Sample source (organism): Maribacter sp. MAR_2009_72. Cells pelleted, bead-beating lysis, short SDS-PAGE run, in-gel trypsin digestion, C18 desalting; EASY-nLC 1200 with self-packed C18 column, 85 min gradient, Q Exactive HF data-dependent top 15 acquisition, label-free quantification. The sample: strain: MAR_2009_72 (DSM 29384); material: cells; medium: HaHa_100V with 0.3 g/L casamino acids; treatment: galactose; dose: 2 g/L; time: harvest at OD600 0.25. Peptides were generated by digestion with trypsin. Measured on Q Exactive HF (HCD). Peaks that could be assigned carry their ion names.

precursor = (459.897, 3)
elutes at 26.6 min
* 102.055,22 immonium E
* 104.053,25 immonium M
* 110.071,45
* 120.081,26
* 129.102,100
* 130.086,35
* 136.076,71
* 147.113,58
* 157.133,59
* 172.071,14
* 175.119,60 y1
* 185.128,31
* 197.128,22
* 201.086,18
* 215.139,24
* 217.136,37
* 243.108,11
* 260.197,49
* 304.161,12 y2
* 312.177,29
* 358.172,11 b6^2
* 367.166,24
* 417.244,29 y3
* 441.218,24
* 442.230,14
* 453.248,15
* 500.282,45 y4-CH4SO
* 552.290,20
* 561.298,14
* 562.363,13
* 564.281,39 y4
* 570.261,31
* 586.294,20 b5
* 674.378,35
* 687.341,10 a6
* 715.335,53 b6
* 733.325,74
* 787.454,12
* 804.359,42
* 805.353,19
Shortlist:
1. TDRVNEVM(ox)LER 99%
Mods: oxidation on M8
Calculated monoisotopic mass: 1376.6718 Da
Intensity explained: 25%
Backbone bonds with an ion: 6 of 10
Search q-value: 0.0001
Precursor neutral mass: 1376.669 Da
Residues the ladder does not order: T1-N5